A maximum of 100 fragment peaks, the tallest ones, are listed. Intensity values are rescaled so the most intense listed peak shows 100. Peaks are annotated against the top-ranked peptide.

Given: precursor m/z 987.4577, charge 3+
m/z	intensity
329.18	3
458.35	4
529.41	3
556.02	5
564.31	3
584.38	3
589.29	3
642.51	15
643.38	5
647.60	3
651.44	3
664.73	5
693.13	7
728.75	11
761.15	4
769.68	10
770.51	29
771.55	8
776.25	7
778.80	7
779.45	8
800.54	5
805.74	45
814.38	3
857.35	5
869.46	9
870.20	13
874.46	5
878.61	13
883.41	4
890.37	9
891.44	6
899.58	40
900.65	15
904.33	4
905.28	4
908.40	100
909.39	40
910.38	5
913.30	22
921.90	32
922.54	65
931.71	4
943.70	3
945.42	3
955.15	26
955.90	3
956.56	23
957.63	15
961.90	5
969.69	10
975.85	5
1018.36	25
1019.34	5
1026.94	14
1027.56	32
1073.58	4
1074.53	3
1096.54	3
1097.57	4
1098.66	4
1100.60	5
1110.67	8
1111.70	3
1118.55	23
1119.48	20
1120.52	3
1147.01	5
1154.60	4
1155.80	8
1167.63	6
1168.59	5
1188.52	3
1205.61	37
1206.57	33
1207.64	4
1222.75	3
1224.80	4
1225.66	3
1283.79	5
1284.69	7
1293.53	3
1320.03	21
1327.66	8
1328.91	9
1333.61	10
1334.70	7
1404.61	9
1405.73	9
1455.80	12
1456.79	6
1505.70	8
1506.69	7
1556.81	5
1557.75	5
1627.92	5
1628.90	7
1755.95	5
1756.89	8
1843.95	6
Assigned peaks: b1+ (329.18) | b2+ (458.35) | b3+ (529.41) | y6+ (564.31) | b4+ (642.51) | b4+ isotope (643.38) | y7+ (651.44) | b5+ (770.51) | b5+ isotope (771.55) | b15-H2O++ (805.74) | b16-H2O++ (869.46) | b16++ (878.61) | y9-H2O+ (890.37) | b6+ (899.58) | b6+ isotope (900.65) | y9+ (908.40) | y9+ isotope (909.39) | b17++ (921.90) | b7+ (956.56) | b7+ isotope (957.63) | b19-H2O++ (1018.36) | b19++ (1026.94) | y11-H2O+ (1100.60) | b9+ (1110.67) | b9+ isotope (1111.70) | y11+ (1118.55) | y11+ isotope (1119.48) | b21++ (1155.80) | b10+ (1167.63) | b10+ isotope (1168.59) | y12-NH3+ (1188.52) | y12+ (1205.61) | y12+ isotope (1206.57) | b11+ (1327.66) | b25++ (1328.91) | y13+ (1333.61) | y13+ isotope (1334.70) | y14+ (1404.61) | b27-H2O++ (1405.73) | b13+ (1455.80) | b13+ isotope (1456.79) | y15+ (1505.70) | y15+ isotope (1506.69) | b14+ (1556.81) | b14+ isotope (1557.75) | b15+ (1627.92) | b15+ isotope (1628.90) | b16+ (1755.95)
Top hit: [TMT6plex]-VEALQEGPGGC[Carbamidomethyl]GATAQSPLPC[Carbamidomethyl]SSTAGDN
Probability: 99%
Modifications: a TMT 6/10/11-plex tag on the N-terminus, carbamidomethylation on C11 and carbamidomethylation on C21 | Molecular formula: C117[13C]4H195N34[15N]O47S2 | Calculated monoisotopic mass: 2959.3491 Da | Precursor mass error: +0.7 ppm | Share of listed intensity explained: 64% | Backbone bonds with an ion: 19 of 27 | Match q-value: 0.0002 | Protein: Isoform 2 of Jerky protein homolog (JRK, O75564-2) | Position in protein: 541-568 | Taxon: Homo sapiens | Neutral mass: 2959.351 Da | Order taken from the database: P8-G9, G12-A13, P18-L19, P20-C21, S23-A25, G26-N28

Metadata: Sampled organism(s): Homo sapiens. The sample: run type: fraction series; strain: Jurkat; material: cells; health: T-cell acute lymphoblastic leukemia cell line; time: 4 hours; tmt channels: vehicle (DMSO) x3, ALV1 1 µM, ALV2 1 µM; fraction: 15. Protease: trypsin. Peptides were fragmented with CID and the spectra were recorded on Orbitrap Fusion Lumos. The fragment scans are low resolution (about ±0.5 m/z).